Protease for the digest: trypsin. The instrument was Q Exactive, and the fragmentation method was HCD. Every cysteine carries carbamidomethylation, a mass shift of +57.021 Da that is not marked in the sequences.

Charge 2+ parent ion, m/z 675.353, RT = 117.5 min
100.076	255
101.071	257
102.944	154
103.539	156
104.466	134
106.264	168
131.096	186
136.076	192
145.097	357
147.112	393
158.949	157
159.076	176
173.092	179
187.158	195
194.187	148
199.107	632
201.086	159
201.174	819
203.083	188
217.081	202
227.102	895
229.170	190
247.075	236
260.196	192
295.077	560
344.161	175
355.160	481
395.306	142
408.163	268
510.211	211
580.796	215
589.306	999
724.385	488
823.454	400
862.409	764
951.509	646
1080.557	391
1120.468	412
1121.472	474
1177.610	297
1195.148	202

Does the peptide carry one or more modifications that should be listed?
None to report.

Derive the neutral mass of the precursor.
Result 1348.691 Da; calc: (m/z − 1.00728) × 2.

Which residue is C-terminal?
Lysine (K)

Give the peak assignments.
{"147.112": "y_1", "260.196": "y_2", "724.385": "y_6", "823.454": "y_7", "951.509": "y_8", "1080.557": "y_9", "1177.610": "y_10", "589.306": "y_10²⁺", "173.092": "b_2", "580.796": "y_10-NH3²⁺", "145.097": "a_2", "355.160": "internal PEQ", "101.071": "imm Q", "136.076": "imm Y"}

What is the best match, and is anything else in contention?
{"ATPEQVAEYTLK": "near certain, 99%"}

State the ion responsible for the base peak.
The ion y_10²⁺ accounts for m/z 589.306: the last 10 residues (PEQVAEYTLK), charge 2+.

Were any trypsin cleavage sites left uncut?
It has none.